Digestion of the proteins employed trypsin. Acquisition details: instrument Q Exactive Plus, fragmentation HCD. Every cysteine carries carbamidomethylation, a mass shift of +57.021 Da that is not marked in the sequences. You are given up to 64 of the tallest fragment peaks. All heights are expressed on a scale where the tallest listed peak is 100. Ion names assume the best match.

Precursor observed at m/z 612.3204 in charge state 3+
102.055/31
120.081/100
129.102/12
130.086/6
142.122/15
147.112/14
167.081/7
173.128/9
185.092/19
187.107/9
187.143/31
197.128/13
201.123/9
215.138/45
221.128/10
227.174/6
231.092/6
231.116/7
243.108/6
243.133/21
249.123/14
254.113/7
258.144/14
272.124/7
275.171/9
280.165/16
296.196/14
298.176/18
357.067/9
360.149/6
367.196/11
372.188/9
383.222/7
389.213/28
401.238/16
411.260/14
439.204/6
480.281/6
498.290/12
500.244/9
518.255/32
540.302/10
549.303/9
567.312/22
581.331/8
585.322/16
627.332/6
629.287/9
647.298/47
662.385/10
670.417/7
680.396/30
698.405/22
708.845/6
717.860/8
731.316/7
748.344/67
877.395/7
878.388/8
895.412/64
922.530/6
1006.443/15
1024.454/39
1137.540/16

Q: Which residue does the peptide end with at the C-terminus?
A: K, lysine.

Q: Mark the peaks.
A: 147.112 = y1, 275.171 = y2, 389.213 = y3, 518.255 = y4, 647.298 = y5, 748.344 = y6, 895.412 = y7, 1024.454 = y8, 1137.540 = y9, 717.860 = y12++, 215.138 = b2, 401.238 = b4, 498.290 = b5, 585.322 = b6, 698.405 = b7, 129.102 = y1-H2O, 130.086 = y1-NH3, 258.144 = y2-NH3, 372.188 = y3-NH3, 500.244 = y4-H2O, 629.287 = y5-H2O, 731.316 = y6-NH3, 877.395 = y7-H2O, 878.388 = y7-NH3, 439.204 = y7-H2O++, 1006.443 = y8-H2O, 708.845 = y12-H2O++, 197.128 = b2-H2O, 296.196 = b3-H2O, 480.281 = b5-H2O, 567.312 = b6-H2O, 680.396 = b7-H2O, 922.530 = b9-H2O, 187.143 = a2, 167.081 = int SP-H2O, 173.128 = int TV-CO, 185.092 = int SP, 187.107 = int VS, 201.123 = int TV, 221.128 = int FT-CO, 227.174 = int IL, 243.108 = int NQ, 243.133 = int LE, 249.123 = int FT, 254.113 = int SPS-H2O, 272.124 = int SPS, 280.165 = int PSI-H2O, 298.176 = int PSI, 411.260 = int PSIL, 540.302 = int PSILE, 102.055 = Imm-E, 120.081 = Imm-F

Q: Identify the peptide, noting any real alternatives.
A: {"ITVSPSILEFTEENQK": "99%"}